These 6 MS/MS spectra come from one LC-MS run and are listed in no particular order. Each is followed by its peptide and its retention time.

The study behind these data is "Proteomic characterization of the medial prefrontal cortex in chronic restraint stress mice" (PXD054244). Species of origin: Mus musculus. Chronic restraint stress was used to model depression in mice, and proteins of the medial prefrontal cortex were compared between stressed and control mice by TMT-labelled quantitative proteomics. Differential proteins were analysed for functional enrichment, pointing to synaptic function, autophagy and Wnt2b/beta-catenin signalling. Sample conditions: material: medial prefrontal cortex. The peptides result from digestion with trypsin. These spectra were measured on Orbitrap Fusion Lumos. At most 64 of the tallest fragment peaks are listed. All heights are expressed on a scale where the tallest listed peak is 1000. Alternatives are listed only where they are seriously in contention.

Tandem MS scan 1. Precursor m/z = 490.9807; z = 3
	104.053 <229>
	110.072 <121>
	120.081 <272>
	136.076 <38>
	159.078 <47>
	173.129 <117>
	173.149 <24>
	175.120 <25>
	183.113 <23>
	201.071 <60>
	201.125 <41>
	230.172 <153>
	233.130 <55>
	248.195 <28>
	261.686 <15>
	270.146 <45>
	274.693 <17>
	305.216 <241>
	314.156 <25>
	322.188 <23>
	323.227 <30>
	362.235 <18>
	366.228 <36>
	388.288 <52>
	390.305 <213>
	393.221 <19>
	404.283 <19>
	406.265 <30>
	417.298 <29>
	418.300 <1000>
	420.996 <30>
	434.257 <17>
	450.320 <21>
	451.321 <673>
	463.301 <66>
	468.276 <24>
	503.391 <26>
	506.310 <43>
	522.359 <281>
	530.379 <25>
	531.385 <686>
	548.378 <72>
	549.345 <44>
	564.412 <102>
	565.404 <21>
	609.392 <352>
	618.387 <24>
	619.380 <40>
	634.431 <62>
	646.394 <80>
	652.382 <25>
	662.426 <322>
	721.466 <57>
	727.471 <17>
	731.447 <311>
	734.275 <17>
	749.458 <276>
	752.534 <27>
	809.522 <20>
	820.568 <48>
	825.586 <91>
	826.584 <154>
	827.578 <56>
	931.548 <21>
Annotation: 104.053 (imm M); 159.078 (internal SA); 173.129 (internal SL-CO); 183.113 (internal SL-H2O); 201.125 (internal SL); 261.686 (y2(2+)); 305.216 (cleaved tag); 390.305 (a1); 418.300 (b1); 451.321 (y1); 503.391 (a2); 522.359 (y2); 531.385 (b2); 609.392 (y3); 634.431 (a3); 662.426 (b3); 721.466 (a4); 731.447 (b4-H2O); 749.458 (b4)
Match: (+304.21)-ILMSLSAK(+304.21) (0.99)
Eluted at 47.3 min

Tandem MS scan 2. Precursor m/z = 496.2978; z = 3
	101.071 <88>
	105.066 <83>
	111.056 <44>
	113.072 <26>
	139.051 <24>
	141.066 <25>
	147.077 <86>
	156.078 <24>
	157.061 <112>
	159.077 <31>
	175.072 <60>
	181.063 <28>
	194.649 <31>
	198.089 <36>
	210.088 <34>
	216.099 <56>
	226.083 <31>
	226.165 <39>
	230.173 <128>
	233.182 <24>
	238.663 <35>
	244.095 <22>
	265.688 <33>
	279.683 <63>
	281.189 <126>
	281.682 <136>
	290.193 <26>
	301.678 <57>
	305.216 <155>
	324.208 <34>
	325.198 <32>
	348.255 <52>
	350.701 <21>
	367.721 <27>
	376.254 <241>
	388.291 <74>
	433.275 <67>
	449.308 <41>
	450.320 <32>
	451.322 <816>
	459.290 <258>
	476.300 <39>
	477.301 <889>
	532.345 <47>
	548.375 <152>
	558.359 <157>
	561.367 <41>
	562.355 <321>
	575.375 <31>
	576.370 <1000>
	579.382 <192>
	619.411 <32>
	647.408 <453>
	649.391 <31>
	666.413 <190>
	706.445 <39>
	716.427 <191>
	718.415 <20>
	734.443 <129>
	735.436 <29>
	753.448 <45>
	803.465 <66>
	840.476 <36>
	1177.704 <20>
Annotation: 101.071 (imm Q); 141.066 (internal AS-H2O); 147.077 (internal SS-CO); 157.061 (internal SS-H2O); 159.077 (internal AS); 175.072 (internal SS); 198.089 (internal SQ-H2O); 216.099 (internal SQ); 226.165 (y1(2+)); 281.682 (y2-NH3(2+)); 290.193 (y2(2+)); 305.216 (cleaved tag); 325.198 (y3-NH3(2+)); 348.255 (a1); 376.254 (b1); 449.308 (a2); 451.322 (y1); 459.290 (b2-H2O); 477.301 (b2); 548.375 (a3); 558.359 (b3-H2O); 561.367 (y2-H2O); 562.355 (y2-NH3); 576.370 (b3); 579.382 (y2); 619.411 (a4); 647.408 (b4); 649.391 (y3-NH3); 666.413 (y3); 706.445 (a5); 716.427 (b5-H2O); 734.443 (b5); 735.436 (y4-H2O); 753.448 (y4); 803.465 (b6-H2O); 840.476 (y5)
Match: (+304.21)-ATVASSSQK(+304.21) (0.99)
Eluted at 21.8 min

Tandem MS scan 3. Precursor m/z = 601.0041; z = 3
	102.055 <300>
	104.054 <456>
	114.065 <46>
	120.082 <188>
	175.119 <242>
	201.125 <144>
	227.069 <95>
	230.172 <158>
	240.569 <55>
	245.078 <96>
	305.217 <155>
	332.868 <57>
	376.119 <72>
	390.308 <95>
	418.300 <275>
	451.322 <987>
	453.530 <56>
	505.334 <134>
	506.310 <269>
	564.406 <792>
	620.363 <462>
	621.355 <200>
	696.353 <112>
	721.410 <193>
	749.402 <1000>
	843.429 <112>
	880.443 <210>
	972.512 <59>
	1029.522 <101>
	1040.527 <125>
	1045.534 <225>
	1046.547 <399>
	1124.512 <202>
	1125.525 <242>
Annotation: 102.055 (imm E); 104.054 (imm M); 245.078 (internal DE); 305.217 (cleaved tag); 376.119 (internal DEM); 390.308 (a1); 418.300 (b1); 451.322 (y1); 505.334 (b2); 564.406 (y2); 620.363 (b3); 721.410 (a4); 749.402 (b4); 880.443 (b5); 1124.512 (b7); 1125.525 (b7 M+1)
Match: (+304.21)-ISDEMEDIIK(+304.21) (0.99)
Eluted at 47.9 min

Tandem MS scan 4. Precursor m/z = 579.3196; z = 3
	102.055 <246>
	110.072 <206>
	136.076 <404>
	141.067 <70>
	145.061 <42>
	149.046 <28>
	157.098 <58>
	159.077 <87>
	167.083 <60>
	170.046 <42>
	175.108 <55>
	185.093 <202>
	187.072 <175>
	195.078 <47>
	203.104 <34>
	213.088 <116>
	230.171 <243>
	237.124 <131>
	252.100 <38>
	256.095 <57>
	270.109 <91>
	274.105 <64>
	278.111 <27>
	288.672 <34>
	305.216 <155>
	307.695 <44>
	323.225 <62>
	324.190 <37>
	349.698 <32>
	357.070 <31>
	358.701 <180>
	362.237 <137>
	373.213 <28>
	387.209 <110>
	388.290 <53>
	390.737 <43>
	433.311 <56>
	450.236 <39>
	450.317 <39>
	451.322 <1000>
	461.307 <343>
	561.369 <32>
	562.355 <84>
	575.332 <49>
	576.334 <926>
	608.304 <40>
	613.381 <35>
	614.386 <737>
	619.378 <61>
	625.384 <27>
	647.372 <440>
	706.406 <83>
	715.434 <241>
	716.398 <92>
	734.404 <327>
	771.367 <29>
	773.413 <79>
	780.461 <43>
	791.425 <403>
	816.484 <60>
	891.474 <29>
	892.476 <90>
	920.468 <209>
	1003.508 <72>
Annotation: 102.055 (imm E); 136.076 (imm Y); 141.067 (internal AS-H2O); 145.061 (internal SG); 159.077 (internal AS); 175.108 (internal TT-CO); 185.093 (internal TT-H2O); 187.072 (internal DA); 203.104 (internal TT); 256.095 (internal DAS-H2O); 274.105 (internal DAS); 305.216 (cleaved tag); 307.695 (y2(2+)); 362.237 (b1); 433.311 (a2); 451.322 (y1); 461.307 (b2); 576.334 (b3); 614.386 (y2); 619.378 (a4); 647.372 (b4); 706.406 (a5); 715.434 (y3); 716.398 (b5-H2O); 734.404 (b5); 773.413 (b6-H2O); 791.425 (b6); 816.484 (y4); 892.476 (a7); 920.468 (b7); 1003.508 (b8-H2O)
Match: (+304.21)-GVDASGETTYK(+304.21) (0.99)
Eluted at 26.7 min

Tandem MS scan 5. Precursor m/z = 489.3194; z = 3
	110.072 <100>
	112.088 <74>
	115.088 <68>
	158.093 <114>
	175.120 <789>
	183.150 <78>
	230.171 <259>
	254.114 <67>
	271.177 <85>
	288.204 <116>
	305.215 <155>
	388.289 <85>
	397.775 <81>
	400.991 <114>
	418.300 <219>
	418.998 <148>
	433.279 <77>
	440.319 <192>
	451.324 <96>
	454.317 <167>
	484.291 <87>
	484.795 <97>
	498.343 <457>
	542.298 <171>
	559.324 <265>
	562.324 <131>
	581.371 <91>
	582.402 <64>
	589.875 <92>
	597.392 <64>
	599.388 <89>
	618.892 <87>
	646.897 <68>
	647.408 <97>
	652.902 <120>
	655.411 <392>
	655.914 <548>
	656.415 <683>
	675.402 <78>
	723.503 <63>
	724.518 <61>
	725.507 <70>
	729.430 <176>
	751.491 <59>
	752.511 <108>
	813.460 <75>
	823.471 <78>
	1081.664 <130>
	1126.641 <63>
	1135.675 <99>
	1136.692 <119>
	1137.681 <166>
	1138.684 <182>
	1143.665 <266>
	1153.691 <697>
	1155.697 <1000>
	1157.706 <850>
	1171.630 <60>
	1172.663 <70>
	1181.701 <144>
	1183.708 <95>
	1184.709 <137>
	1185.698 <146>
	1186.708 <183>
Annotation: 112.088 (imm R-NH3); 158.093 (y1-NH3); 175.120 (y1); 271.177 (y2-NH3); 288.204 (y2); 305.215 (cleaved tag); 397.775 (b2(2+)); 454.317 (b3(2+)); 542.298 (y5-NH3); 559.324 (y5); 589.875 (b6(2+)); 729.430 (y7)
Match: (+304.21)-K(+304.21)GIPSSLR (0.98)
Eluted at 26.8 min

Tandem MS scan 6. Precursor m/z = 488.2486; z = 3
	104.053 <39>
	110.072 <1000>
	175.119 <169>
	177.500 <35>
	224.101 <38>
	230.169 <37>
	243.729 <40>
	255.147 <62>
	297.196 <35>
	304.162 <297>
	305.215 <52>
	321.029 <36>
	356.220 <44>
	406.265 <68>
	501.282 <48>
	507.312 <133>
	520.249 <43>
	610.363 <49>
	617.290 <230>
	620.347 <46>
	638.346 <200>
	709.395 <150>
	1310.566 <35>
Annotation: 104.053 (imm M); 110.072 (imm H); 175.119 (y1); 304.162 (y2); 305.215 (cleaved tag); 406.265 (b1); 507.312 (b2); 610.363 (a3); 617.290 (y5); 620.347 (b3-H2O); 638.346 (b3); 709.395 (b4)
Match: (+304.21)-TTMAHPTDER (0.99)
Eluted at 19.2 min